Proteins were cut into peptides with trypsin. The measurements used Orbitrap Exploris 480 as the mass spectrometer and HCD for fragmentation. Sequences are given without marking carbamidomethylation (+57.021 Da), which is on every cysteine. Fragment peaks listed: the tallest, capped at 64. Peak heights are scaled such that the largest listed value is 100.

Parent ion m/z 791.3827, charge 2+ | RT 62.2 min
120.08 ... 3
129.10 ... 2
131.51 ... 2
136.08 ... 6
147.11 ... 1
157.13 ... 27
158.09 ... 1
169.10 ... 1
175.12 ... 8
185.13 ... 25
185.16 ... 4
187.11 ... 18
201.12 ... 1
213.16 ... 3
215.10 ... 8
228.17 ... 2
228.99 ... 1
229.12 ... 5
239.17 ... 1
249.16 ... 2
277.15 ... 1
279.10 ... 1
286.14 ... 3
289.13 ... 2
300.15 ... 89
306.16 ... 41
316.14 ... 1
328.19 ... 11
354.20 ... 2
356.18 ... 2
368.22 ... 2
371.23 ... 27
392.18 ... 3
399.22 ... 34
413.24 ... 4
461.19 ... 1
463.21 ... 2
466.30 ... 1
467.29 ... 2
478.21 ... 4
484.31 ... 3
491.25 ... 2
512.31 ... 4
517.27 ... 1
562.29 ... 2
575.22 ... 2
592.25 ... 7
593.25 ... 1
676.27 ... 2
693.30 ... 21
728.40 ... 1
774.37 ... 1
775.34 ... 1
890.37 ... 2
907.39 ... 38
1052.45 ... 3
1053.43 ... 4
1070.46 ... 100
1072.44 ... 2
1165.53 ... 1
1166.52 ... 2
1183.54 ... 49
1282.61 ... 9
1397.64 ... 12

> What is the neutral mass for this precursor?
Applying (m/z − 1.00728) × 2 yields 1580.751 Da.

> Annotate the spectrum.
175.12 y1; 306.16 y2; 478.21 y4; 592.25 y5; 693.30 y6; 907.39 y8; 1070.46 y9; 1183.54 y10; 1282.61 y11; 1397.64 y12; 185.13 b2; 300.15 b3; 399.22 b4; 512.31 b5; 158.09 y1-NH3; 289.13 y2-NH3; 575.22 y5-NH3; 676.27 y6-NH3; 775.34 y7-NH3; 890.37 y8-NH3; 1052.45 y9-H2O; 1053.43 y9-NH3; 1165.53 y10-H2O; 1166.52 y10-NH3; 157.13 a2; 371.23 a4; 484.31 a5; 187.11 int. DV-CO; 201.12 int. VT; 213.16 int. VI; 215.10 int. DV; 229.12 int. LD; 249.16 int. IY-CO; 277.15 int. IY; 279.10 int. YD; 328.19 int. LDV; 392.18 int. IYD; 491.25 int. DVIY; 136.08 Imm-Y

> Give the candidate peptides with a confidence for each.
ALDVIYDVTNGDMR
How sure: almost certain

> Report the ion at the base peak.
For m/z 1070.46, the assignment is y9: the last 9 residues (YDVTNGDMR), charge 1+.

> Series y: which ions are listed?
y1, y2, y4, y5, y6, y8, y9, y10, y11 and y12.

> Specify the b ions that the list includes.
b2, b3, b4 and b5.